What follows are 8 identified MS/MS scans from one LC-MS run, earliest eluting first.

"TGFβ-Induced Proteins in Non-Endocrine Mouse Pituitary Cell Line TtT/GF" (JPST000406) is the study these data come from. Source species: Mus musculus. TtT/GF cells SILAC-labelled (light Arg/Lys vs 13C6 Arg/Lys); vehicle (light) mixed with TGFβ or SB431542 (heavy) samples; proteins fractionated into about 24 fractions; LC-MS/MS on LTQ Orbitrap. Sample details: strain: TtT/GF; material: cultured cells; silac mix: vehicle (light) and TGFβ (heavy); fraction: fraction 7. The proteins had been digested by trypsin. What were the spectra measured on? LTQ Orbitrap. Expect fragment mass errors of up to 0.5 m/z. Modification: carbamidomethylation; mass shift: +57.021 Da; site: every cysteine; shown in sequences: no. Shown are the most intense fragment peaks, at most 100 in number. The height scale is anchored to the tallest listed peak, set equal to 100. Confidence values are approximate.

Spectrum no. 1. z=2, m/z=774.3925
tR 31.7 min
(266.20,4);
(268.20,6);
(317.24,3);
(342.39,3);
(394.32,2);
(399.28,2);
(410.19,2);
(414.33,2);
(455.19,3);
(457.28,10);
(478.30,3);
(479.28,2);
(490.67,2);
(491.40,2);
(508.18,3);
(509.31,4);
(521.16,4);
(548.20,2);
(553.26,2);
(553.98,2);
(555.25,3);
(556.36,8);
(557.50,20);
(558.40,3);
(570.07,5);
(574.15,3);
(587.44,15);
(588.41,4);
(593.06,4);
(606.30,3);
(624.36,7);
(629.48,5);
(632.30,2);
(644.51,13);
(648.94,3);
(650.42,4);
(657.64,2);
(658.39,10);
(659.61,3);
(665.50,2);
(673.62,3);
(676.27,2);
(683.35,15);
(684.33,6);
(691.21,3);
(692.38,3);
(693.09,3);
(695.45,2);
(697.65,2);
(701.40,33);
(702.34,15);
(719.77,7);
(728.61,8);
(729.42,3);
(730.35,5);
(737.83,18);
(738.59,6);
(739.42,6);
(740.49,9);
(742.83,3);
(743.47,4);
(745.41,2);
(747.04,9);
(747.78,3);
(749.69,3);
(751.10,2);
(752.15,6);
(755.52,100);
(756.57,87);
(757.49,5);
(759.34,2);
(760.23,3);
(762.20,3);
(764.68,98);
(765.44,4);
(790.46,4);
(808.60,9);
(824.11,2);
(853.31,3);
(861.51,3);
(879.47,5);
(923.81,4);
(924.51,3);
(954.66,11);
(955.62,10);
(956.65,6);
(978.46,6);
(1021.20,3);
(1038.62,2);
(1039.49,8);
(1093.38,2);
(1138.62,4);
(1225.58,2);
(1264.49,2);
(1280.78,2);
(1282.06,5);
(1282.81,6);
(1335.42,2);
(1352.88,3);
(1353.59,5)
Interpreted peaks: [(455.19, "y(5)"), (740.49, "y(8)"), (924.51, "y(10)"), (1039.49, "y(11)"), (1138.62, "y(12)"), (1282.81, "y(14)"), (266.20, "b(3)"), (410.19, "b(5)"), (509.31, "b(6)"), (624.36, "b(7)"), (695.45, "b(8)"), (808.60, "b(9)"), (879.47, "b(10)"), (978.46, "b(11)"), (491.40, "b(6)-18"), (606.30, "b(7)-18"), (790.46, "b(9)-18"), (861.51, "b(10)-18")]
First choice: GHAGSVDAIAVDSSGAK(+6.02), probability 0.90
Bond coverage: 9 of 16
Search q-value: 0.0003
Observed mass: 1546.770 Da

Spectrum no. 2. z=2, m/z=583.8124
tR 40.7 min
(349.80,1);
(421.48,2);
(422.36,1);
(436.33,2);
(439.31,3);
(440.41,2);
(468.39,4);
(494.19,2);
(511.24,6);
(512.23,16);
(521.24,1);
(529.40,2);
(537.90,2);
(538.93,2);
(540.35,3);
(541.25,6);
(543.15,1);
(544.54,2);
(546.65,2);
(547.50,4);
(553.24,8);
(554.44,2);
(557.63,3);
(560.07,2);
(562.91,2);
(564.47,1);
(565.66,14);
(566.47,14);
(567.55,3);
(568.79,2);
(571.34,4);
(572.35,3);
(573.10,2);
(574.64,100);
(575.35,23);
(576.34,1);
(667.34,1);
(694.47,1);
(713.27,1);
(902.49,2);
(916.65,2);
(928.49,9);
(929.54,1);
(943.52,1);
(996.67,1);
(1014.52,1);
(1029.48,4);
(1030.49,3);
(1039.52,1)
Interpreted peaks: [(565.66, "y(5)"), (928.49, "y(8)"), (1029.48, "y(9)"), (547.50, "y(5)-18"), (574.64, "precursor-18^2"), (929.54, "y(8) isotope"), (1030.49, "y(9) isotope")]
First choice: HTFSEEVLAK(+6.02), probability 0.99
Bond coverage: 3 of 9
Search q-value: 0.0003
Observed mass: 1165.610 Da

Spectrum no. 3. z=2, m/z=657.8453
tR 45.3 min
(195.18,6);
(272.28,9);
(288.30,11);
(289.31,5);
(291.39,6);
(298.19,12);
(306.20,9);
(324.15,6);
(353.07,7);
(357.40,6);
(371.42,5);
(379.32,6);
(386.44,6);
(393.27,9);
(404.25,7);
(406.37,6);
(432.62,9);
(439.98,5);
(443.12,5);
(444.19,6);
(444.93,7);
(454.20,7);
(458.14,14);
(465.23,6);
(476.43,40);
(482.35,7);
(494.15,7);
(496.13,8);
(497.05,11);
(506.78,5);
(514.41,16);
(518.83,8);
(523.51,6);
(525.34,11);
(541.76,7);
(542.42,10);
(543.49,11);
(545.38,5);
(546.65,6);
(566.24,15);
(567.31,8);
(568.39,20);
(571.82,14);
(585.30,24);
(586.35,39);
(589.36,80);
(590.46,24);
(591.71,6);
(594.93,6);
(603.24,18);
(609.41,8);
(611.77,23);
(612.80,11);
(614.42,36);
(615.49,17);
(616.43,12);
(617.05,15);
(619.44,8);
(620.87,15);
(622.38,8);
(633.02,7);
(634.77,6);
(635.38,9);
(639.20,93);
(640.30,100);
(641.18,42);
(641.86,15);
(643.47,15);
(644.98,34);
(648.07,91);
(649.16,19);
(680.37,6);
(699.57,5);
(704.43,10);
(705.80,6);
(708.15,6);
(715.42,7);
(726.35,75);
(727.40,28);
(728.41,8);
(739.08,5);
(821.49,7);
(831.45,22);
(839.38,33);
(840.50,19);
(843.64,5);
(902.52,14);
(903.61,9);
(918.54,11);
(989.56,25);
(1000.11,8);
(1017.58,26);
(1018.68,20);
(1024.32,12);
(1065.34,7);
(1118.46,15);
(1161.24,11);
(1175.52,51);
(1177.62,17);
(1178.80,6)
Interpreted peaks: [(379.32, "y(3)"), (476.43, "y(4)"), (589.36, "y(5)"), (704.43, "y(6)"), (918.54, "y(8)"), (1017.58, "y(9)"), (1177.62, "y(10)"), (298.19, "b(2)"), (726.35, "b(6)"), (839.38, "b(7)"), (821.49, "b(7)-18"), (590.46, "y(5) isotope"), (727.40, "b(6) isotope"), (840.50, "b(7) isotope"), (1018.68, "y(9) isotope"), (1178.80, "y(10) isotope")]
First choice: HCVTLDLPPEK(+6.02), probability 0.99
Bond coverage: 7 of 10
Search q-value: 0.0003
Observed mass: 1313.676 Da

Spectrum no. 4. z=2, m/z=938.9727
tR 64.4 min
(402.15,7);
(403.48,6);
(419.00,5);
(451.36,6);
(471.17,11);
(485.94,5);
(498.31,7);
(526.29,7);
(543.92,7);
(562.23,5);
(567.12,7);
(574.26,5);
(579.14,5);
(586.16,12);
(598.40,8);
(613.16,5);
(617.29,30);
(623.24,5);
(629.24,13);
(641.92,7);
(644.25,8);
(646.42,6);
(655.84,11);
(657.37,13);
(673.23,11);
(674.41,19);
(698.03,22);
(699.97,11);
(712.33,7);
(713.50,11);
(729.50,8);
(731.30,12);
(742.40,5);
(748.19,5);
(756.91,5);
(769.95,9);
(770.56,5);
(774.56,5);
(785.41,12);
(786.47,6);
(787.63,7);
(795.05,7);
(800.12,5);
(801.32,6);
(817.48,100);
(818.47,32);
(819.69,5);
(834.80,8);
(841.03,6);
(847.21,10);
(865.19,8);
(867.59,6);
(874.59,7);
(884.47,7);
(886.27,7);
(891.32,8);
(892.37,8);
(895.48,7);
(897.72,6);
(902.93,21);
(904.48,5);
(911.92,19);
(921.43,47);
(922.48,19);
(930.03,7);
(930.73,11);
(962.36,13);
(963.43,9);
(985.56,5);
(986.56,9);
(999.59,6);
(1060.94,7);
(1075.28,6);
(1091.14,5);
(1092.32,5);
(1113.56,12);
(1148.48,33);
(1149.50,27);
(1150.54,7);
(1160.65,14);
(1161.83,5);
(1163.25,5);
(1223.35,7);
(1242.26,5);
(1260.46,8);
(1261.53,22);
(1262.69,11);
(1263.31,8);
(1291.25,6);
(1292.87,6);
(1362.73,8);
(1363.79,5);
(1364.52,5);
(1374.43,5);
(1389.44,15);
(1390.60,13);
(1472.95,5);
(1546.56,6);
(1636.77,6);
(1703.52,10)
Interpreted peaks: [(785.41, "y(7)"), (884.47, "y(8)"), (1113.56, "y(10)"), (674.41, "y(12)^2"), (731.30, "y(13)^2"), (617.29, "b(6)"), (786.47, "y(7) isotope")]
First choice: IQSSNSFDNVSPVVSYK(+6.02), probability 0.85; another sequence or form, probability 0.15
Bond coverage: 6 of 16
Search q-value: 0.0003
Observed mass: 1875.931 Da

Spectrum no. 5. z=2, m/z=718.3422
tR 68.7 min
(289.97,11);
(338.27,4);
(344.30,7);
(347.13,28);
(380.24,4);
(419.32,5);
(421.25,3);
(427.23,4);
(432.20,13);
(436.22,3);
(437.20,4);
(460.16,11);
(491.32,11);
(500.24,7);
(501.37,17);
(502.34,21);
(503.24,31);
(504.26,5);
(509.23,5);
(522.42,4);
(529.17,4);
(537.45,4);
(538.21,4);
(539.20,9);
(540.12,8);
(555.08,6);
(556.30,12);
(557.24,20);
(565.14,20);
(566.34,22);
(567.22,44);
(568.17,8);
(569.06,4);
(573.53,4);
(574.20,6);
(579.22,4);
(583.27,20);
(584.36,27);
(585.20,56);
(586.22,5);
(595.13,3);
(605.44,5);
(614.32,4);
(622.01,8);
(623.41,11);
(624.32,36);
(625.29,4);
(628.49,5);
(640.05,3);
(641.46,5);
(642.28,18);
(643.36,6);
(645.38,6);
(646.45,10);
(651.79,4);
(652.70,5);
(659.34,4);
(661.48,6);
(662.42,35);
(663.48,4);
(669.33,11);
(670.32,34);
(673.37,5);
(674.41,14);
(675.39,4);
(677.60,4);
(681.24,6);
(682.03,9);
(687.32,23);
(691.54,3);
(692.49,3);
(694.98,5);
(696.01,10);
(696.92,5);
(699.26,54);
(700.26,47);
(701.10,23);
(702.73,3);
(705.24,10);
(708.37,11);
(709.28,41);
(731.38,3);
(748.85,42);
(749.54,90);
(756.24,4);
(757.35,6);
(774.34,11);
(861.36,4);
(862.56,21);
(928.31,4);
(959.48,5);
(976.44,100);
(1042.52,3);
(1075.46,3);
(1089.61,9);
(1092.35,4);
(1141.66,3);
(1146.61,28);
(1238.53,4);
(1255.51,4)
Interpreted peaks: [(344.30, "y(2)"), (491.32, "y(3)"), (605.44, "y(4)"), (662.42, "y(5)"), (749.54, "y(6)"), (862.56, "y(7)"), (976.44, "y(8)"), (1089.61, "y(9)"), (1146.61, "y(10)"), (289.97, "b(2)"), (347.13, "b(3)"), (460.16, "b(4)"), (574.20, "b(5)"), (687.32, "b(6)"), (774.34, "b(7)"), (1255.51, "b(11)"), (645.38, "y(5)-17"), (731.38, "y(6)-18"), (959.48, "y(8)-17"), (556.30, "b(5)-18"), (557.24, "b(5)-17"), (669.33, "b(6)-18"), (670.32, "b(6)-17"), (757.35, "b(7)-17"), (928.31, "b(9)-17"), (1075.46, "b(10)-17"), (1238.53, "b(11)-17"), (432.20, "a(4)"), (709.28, "precursor-18^2"), (663.48, "y(5) isotope")]
First choice: CEGINISGNFYR(+6.02), probability 0.99
Bond coverage: 10 of 11
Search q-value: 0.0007
Observed mass: 1434.670 Da

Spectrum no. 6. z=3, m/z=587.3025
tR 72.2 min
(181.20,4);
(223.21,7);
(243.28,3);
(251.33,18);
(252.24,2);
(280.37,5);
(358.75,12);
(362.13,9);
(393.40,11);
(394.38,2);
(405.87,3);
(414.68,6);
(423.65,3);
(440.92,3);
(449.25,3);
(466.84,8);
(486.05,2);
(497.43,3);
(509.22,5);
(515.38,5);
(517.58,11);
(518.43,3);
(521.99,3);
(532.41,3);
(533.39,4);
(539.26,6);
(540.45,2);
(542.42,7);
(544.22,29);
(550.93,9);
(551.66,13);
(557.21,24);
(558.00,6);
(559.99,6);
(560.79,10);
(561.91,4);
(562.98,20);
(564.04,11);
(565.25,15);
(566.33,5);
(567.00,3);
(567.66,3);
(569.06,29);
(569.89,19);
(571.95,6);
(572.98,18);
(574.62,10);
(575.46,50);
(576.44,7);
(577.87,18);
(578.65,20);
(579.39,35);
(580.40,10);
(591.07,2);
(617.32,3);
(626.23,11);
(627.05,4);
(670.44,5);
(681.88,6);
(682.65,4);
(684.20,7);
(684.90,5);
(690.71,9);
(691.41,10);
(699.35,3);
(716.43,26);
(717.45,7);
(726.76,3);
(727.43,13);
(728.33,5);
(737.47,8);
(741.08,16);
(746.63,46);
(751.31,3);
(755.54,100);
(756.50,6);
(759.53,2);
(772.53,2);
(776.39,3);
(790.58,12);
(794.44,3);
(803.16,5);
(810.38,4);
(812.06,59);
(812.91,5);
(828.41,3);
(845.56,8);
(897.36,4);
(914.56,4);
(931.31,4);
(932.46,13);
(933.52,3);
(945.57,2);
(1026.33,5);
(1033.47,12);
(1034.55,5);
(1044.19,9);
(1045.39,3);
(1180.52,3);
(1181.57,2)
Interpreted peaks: [(181.20, "y(1)"), (280.37, "y(2)"), (393.40, "y(3)"), (579.39, "y(4)"), (716.43, "y(5)"), (358.75, "y(5)^2"), (845.56, "y(6)"), (932.46, "y(7)"), (466.84, "y(7)^2"), (1033.47, "y(8)"), (517.58, "y(8)^2"), (1180.52, "y(9)"), (626.23, "y(10)^2"), (690.71, "y(11)^2"), (755.54, "y(12)^2"), (812.06, "y(13)^2"), (251.33, "b(2)"), (509.22, "b(4)"), (727.43, "b(6)"), (828.41, "b(7)"), (741.08, "b(12)^2"), (790.58, "b(13)^2"), (746.63, "y(12)-18^2"), (362.13, "b(3)-18"), (223.21, "a(2)"), (394.38, "y(3) isotope"), (717.45, "y(5) isotope"), (728.33, "b(6) isotope"), (933.52, "y(7) isotope"), (1034.55, "y(8) isotope")]
First choice: HLEEAFTSEHWLVR(+6.02), probability 0.99
Bond coverage: 13 of 13
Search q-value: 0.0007
Observed mass: 1758.886 Da

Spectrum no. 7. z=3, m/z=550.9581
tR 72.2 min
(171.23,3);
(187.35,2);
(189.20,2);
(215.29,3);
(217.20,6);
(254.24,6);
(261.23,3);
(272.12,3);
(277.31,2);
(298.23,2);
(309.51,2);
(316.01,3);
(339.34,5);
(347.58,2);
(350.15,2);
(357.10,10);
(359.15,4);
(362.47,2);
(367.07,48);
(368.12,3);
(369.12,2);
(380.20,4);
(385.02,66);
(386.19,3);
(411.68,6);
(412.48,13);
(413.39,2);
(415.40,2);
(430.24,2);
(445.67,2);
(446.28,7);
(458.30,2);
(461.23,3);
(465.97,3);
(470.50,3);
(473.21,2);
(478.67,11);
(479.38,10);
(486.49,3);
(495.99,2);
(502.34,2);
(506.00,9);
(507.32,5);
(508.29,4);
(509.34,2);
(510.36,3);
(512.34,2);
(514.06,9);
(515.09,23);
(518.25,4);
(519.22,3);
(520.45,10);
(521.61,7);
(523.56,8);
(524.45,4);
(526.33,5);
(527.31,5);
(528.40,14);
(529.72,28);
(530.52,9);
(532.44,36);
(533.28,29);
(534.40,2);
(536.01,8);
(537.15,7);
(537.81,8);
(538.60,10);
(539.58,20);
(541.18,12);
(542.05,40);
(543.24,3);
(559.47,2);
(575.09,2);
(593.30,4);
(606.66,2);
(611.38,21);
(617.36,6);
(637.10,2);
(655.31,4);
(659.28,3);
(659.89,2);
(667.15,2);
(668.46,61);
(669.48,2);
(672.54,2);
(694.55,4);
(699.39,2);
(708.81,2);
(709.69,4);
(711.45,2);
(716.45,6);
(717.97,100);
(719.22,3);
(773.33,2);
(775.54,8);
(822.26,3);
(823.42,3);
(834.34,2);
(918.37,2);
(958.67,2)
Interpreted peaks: [(502.34, "y(4)"), (617.36, "y(5)"), (716.45, "y(6)"), (479.38, "y(8)^2"), (529.72, "y(9)^2"), (611.38, "y(10)^2"), (668.46, "y(11)^2"), (717.97, "y(12)^2"), (217.20, "b(2)"), (430.24, "b(4)"), (593.30, "b(5)")]
First choice: TDVNYTQLVDLHAR(+6.02), probability 0.99
Bond coverage: 8 of 13
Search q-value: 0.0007
Observed mass: 1649.852 Da

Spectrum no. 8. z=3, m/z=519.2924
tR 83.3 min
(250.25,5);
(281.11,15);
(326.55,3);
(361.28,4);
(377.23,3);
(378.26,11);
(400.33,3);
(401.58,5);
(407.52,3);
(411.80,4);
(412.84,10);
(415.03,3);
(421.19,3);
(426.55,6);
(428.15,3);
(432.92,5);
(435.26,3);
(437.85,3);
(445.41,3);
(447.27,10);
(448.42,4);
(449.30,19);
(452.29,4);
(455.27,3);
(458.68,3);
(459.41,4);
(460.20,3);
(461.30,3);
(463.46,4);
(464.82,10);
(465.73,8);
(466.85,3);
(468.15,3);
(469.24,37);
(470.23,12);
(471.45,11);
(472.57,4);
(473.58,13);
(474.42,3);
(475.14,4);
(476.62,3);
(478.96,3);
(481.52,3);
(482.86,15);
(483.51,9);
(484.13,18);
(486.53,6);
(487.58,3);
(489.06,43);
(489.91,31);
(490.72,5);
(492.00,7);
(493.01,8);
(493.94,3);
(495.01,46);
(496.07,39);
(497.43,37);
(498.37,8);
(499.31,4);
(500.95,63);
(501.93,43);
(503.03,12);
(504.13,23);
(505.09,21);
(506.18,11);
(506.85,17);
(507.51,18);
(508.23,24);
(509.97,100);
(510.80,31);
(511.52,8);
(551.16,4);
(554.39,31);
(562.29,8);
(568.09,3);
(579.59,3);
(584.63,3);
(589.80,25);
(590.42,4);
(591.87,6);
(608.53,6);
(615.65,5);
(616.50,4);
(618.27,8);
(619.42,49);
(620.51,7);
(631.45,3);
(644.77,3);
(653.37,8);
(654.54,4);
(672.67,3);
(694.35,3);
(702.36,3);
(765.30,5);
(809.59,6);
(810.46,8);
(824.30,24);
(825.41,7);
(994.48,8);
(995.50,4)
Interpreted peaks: [(250.25, "y(2)"), (378.26, "y(3)"), (449.30, "y(4)"), (562.29, "y(5)"), (619.42, "y(6)"), (824.30, "b(7)"), (412.84, "b(7)^2"), (469.24, "b(8)^2"), (994.48, "b(9)"), (554.39, "b(10)^2"), (589.80, "b(11)^2"), (620.51, "y(6) isotope"), (825.41, "b(7) isotope"), (995.50, "b(9) isotope")]
First choice: HPELFEALGIAQPK(+6.02), probability 0.95
Bond coverage: 6 of 13
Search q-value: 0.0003
Observed mass: 1554.855 Da